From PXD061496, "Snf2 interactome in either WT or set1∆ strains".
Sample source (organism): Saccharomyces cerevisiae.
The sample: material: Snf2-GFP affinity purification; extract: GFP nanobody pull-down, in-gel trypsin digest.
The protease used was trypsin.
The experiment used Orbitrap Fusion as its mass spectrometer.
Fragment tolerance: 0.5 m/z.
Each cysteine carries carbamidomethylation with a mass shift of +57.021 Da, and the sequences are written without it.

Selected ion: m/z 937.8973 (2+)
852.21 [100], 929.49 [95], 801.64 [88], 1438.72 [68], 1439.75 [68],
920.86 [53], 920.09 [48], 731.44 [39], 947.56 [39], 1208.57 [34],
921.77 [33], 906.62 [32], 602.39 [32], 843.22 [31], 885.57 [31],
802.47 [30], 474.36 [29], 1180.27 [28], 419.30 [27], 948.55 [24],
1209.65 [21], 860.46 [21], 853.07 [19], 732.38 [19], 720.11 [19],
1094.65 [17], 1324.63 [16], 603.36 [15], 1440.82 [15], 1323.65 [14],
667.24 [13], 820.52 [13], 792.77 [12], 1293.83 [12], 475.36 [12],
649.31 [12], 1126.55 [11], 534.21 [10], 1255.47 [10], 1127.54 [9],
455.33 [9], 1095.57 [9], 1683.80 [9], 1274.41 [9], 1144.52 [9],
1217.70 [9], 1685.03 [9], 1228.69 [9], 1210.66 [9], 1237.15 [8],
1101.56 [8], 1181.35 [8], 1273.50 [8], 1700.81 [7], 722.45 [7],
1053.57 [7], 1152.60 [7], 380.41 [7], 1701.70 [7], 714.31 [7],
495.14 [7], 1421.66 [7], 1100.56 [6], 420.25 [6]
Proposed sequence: TATYN(deam)DNM(ox)SEEQWLR
Match confidence: 0.85
Alternative assignments: TATYNDN(deam)M(ox)SEEQWLR (confidence 0.10)
Localization is not certain.
Modifications: deamidation on N5 and oxidation on M8; Share of listed intensity explained: 56%; Cleavages seen: 12 of 14; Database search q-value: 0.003; Protein match: Transcription regulatory protein SNF2 (SNF2, P22082); Taxon: Saccharomyces cerevisiae; Observed mass: 1873.780 Da; Residues whose order the peaks leave open: T1-A2, W13-L14
Identified fragments, taking the likeliest candidate:
ion	m/z
b4-H2O	419.30
y3	474.36
y3 13C	475.36
b5-H2O	534.21
y4	602.39
y4 13C	603.36
b6-H2O	649.31
b6	667.24
y5-NH3	714.31
y11^2	720.11
y5	731.44
y5 13C	732.38
y12^2	801.64
y13^2	852.21
y6	860.46
y7	947.56
y7 13C	948.55
y8	1094.65
y8 13C	1095.57
b10	1144.52
y9	1208.57
y9 13C	1209.65
b11-H2O	1255.47
b11	1273.50
y10	1323.65
y11-NH3	1421.66
y11	1438.72
y11 13C	1439.75
b14	1700.81
b14 13C	1701.70